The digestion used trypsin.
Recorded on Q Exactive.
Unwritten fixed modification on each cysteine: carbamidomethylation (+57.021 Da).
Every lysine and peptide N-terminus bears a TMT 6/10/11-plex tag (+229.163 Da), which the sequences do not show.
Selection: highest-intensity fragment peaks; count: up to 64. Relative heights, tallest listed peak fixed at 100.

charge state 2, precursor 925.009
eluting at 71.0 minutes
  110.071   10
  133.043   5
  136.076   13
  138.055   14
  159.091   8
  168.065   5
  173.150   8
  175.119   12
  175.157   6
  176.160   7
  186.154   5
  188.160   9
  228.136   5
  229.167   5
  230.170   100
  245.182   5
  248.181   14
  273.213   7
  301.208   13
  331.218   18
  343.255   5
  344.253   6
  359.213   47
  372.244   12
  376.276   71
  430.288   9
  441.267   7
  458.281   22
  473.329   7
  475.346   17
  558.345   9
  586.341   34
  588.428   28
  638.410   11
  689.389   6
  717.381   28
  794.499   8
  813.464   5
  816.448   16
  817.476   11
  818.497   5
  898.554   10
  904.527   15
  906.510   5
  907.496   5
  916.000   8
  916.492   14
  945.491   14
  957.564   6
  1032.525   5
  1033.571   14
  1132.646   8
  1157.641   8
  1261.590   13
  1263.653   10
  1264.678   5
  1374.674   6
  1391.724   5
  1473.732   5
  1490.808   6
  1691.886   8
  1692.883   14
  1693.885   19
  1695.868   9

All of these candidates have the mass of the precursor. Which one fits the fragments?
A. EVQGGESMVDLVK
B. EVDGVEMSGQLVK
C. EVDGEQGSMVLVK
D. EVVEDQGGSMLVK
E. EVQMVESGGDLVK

Answer E: EVQMVESGGDLVK.

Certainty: firm
Labelled peaks:
- 228.14: VQ internal
- 230.17: tag ion
- 331.22: a1
- 359.21: b1
- 376.28: y1
- 430.29: a2
- 458.28: b2
- 475.35: y2
- 558.35: a3
- 586.34: b3
- 588.43: y3
- 689.39: a4
- 717.38: b4
- 816.45: b5
- 904.53: y7
- 916.00: precursor-H2O^2+
- 916.49: precursor-NH3^2+
- 945.49: b6
- 1032.53: b7
- 1033.57: y8
- 1132.65: y9
- 1261.59: b10
- 1374.67: b11
- 1391.72: y11
- 1473.73: b12
- 1490.81: y12